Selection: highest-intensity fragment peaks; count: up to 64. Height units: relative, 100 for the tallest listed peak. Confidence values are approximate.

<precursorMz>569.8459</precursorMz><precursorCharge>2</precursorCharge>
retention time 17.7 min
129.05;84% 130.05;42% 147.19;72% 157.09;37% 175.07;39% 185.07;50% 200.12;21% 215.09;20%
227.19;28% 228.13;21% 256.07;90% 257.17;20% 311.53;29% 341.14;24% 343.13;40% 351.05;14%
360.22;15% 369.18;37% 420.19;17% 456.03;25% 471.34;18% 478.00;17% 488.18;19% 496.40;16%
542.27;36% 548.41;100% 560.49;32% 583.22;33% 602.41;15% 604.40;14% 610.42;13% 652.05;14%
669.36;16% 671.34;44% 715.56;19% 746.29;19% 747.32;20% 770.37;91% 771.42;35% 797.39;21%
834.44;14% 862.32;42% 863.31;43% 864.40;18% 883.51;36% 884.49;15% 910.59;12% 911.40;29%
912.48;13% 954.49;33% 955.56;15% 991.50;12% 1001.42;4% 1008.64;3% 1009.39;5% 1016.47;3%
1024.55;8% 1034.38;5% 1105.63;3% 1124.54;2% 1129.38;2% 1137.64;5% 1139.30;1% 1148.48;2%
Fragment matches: 129.05 = y1-H2O; 147.19 = y1; 157.09 = a2; 185.07 = b2; 256.07 = b3; 341.14 = a4; 343.13 = y3; 351.05 = b4-H2O; 369.18 = b4; 471.34 = y4; 478.00 = y9^2; 542.27 = y5; 560.49 = precursor-H2O^2; 671.34 = y6; 770.37 = y7; 771.42 = y7 M+1; 883.51 = y8; 884.49 = y8 M+1; 954.49 = y9; 955.56 = y9 M+1
Match: SPAIVEAKPVK
Conf.: firm
Competing matches: none
Modifications: none | Elemental formula: C52H91N13O15 | Precursor mass error: +1.3 ppm | Explained intensity: 50% | Bond coverage: 8 of 10 | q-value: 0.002 | Cleavage: one end was not made by the enzyme | Residues whose order the peaks leave open: S1-P2, P9-V10

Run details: Proteins were digested with trypsin. Mass spectrometer: Orbitrap Fusion. Fragmentation method: HCD. Fragment tolerance: 0.5 m/z.